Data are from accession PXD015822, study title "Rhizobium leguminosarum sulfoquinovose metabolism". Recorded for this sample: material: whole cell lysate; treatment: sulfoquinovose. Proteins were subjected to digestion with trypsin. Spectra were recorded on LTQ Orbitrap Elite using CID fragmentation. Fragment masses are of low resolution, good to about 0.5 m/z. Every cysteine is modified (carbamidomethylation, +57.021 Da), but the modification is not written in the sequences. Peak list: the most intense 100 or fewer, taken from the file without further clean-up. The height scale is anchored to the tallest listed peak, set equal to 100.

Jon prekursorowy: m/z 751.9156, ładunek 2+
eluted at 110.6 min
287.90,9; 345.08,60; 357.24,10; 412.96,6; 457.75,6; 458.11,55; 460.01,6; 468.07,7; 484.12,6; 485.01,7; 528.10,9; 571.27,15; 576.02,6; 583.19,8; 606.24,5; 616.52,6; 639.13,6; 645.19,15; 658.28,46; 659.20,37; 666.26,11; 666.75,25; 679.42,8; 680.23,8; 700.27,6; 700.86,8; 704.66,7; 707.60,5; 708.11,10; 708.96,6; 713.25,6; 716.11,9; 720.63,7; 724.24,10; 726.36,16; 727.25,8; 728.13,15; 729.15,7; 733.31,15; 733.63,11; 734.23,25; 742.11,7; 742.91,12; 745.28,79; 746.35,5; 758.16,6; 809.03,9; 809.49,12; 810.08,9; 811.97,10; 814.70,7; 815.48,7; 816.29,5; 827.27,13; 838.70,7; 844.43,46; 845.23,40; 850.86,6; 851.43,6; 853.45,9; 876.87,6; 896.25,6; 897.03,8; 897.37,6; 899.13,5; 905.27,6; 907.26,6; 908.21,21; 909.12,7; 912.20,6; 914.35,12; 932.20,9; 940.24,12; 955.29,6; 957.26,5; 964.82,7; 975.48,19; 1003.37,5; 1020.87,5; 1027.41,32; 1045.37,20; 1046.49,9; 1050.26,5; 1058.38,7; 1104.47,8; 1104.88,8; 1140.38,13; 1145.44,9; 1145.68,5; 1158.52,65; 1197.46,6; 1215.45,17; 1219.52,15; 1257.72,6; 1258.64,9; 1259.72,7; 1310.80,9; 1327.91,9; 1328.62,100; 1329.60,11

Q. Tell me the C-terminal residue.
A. The residue is arginine (R).

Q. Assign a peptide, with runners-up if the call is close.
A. AVIDEMVSSIIGIR
Conf.: near certain

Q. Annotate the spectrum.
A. y3 at 345.08; y4 at 458.11; b5 at 528.10; y5 at 571.27; y6 at 658.28; y12^2 at 666.75; precursor-H2O^2 at 742.91; y7 at 745.28; y7 13C at 746.35; b7 at 758.16; b8-H2O at 827.27; y8 at 844.43; b9-H2O at 914.35; b9 at 932.20; y9 at 975.48; b10-H2O at 1027.41; b10 at 1045.37; b10 13C at 1046.49; y10 at 1104.47; b11-H2O at 1140.38; b11 at 1158.52; b12-H2O at 1197.46; b12 at 1215.45; y11 at 1219.52; b13 at 1328.62; b13 13C at 1329.60

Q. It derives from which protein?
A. LacI family DNA-binding transcriptional regulator (ELI19_33530, A0ABD7PFR8, Rhizobium leguminosarum), residues 314 to 327; it is shared, with other genes numbering 3.

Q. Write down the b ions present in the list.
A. b5, b7, b9, b10, b11, b12 and b13.

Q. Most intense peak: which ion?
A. m/z 1328.62 is due to b13, that is, the first 13 residues (AVIDEMVSSIIGI), charge 1+.